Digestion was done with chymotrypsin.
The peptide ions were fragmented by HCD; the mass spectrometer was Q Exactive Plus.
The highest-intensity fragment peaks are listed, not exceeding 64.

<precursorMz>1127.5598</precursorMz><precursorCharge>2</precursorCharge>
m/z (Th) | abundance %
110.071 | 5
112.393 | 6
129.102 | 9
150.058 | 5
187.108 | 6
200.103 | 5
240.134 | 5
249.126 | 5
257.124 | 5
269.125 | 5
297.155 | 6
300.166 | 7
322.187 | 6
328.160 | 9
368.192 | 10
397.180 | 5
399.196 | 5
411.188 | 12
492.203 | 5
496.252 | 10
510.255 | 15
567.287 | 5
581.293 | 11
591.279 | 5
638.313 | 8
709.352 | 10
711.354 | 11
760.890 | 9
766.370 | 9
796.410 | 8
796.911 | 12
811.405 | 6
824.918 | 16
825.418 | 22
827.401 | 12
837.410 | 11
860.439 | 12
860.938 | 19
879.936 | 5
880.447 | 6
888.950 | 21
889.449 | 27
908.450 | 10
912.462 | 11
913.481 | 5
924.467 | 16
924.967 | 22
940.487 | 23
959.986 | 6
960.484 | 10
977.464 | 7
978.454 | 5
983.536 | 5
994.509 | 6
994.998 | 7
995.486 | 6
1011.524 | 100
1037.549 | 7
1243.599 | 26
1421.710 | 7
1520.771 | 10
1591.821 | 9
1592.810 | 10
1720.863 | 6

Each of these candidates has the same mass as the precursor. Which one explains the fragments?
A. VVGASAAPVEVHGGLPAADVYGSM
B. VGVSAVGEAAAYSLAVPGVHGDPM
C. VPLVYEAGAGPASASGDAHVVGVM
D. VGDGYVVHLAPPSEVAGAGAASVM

Selected: D, VGDGYVVHLAPPSEVAGAGAASVM. Looking at matched b and y ions, we get 1 for A, 2 for B, 3 for C and 19 for D.

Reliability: high, 99%
Fragment matches:
H immonium: 110.071
a2: 129.102
y1: 150.058
int(SV): 187.108
int(AGA): 200.103
y2: 249.126
int(AGAG): 257.124
int(HLA): 322.187
int(PPSE): 411.188
b5: 492.203
int(PPSEV): 510.255
int(PPSEVA): 581.293
b6: 591.279
b14²⁺: 711.354
b15²⁺: 760.890
b16²⁺: 796.410
b16²⁺+i: 796.911
b17²⁺: 824.918
b17²⁺+i: 825.418
b8: 827.401
b18²⁺: 860.439
b18²⁺+i: 860.938
b19-H2O²⁺: 879.936
b19²⁺: 888.950
b19²⁺+i: 889.449
b20²⁺: 924.467
b20²⁺+i: 924.967
b9: 940.487
b21²⁺: 959.986
b21²⁺+i: 960.484
a10: 983.536
b10: 1011.524
y14: 1243.599
b14: 1421.710
b15: 1520.771
b16: 1591.821